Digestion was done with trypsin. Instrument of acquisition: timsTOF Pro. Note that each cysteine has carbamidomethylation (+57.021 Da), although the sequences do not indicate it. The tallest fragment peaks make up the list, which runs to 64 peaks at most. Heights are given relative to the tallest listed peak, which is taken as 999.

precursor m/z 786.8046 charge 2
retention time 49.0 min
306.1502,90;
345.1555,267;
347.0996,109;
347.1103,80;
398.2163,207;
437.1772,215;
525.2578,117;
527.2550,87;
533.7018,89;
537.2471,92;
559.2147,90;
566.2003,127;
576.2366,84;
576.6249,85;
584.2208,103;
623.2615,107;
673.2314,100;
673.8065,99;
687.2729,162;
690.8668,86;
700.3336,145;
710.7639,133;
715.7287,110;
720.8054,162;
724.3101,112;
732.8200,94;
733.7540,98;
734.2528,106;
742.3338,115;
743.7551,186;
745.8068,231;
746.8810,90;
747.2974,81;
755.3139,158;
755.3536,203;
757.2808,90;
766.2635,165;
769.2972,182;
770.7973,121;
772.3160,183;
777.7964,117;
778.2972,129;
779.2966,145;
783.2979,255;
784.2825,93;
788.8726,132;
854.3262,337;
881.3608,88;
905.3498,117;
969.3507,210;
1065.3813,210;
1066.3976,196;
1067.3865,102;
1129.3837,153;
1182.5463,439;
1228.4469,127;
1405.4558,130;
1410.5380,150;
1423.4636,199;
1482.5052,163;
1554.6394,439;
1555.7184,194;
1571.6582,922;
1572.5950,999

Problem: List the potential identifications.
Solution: WGTVCDACWDM[+15.9949]R
Confidence: 99%

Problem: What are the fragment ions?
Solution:
345.1555: b3
347.0996: int CDA
437.1772: y3
623.2615: y4
766.2635: y5-NH3
772.3160: b7-H2O
777.7964: precursor-H2O++
778.2972: precursor-NH3++
783.2979: y5
854.3262: y6
905.3498: y7-CH4SO
969.3507: y7
1065.3813: y8-CH4SO
1129.3837: y8
1228.4469: y9
1572.5950: precursor

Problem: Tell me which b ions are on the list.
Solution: b3.

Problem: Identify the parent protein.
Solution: Deleted in malignant brain tumors 1 protein-like (LOC113068511, A0A6P6MJY4, Carassius auratus), residues 355 to 366; number of other genes with the same peptide: 123.

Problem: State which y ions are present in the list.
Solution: y3, y4, y5, y6, y7, y8 and y9.